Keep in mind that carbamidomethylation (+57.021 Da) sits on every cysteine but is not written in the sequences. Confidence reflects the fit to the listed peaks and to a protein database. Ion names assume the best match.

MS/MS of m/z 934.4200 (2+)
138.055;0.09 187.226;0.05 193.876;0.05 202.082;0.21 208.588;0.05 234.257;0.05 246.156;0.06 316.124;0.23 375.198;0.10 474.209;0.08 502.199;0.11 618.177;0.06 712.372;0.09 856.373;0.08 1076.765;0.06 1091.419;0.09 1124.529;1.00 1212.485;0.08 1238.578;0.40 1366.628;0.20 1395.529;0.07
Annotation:
246.156	y2 +AR
375.198	y3 +E
712.372	y6 +THV
1124.529	y10
1238.578	y11 +N
1366.628	y12 +Q
202.082	b2 +SN
316.124	b3 +N
502.199	b4 +W
474.209	a4
Proposed peptides:
1. SNNWQNPGEETHVEAR, probability 0.99
Error: +0.5 ppm | Cleavages seen: 8 of 15 | Protein: Adipocyte enhancer-binding protein 1 (AEBP1, Q8IUX7) | Protein positions: 203-218 | Protein's organism: Homo sapiens | Observed mass: 1866.825 Da

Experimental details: The biological material was derived from Homo sapiens. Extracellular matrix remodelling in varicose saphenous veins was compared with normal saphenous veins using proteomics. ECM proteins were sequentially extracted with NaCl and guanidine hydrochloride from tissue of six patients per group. The sample: material: saphenous vein tissue; clinical group: normal saphenous vein; extract: 0.5 M NaCl extract. Fragmentation type: HCD.